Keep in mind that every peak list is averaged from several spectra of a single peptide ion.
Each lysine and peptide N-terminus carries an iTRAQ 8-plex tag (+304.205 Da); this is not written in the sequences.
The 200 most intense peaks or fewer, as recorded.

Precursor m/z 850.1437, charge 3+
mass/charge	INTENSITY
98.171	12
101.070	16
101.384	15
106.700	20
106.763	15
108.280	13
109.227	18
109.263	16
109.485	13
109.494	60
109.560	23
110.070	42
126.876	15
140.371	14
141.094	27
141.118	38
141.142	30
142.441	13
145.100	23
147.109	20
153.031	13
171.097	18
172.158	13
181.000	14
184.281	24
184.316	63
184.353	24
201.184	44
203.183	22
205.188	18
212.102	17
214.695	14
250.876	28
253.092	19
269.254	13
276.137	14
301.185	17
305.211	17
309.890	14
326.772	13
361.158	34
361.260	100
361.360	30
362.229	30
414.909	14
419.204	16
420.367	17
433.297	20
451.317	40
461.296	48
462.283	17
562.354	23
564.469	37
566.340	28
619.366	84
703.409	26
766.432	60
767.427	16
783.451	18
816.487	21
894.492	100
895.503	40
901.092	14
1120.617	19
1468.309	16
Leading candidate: GVTGFQILPNGNMVLHDK, confident, 99%
Modified residues: only the fixed ones; Chemical formula: C100[13C]14H186N30[15N]2O31S; Calculated mass: 2547.4093 Da; Share of listed intensity explained: 35%; Protein match: EP1-like glycoprotein 1 (At1g78820, Q9ZVA1)
Ions assigned: immonium Q = 101.070, immonium H = 110.070, whole tag = 305.211, b1 = 362.229, a2 = 433.297, y1 = 451.317, b2 = 461.296, b3 = 562.354, y2 = 566.340, b4 = 619.366, y3 = 703.409, b5 = 766.432, b5 M+1 = 767.427, y4 = 816.487, b6 = 894.492, b6 M+1 = 895.503

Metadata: Organism: Arabidopsis thaliana. The peptide ions were fragmented by HCD.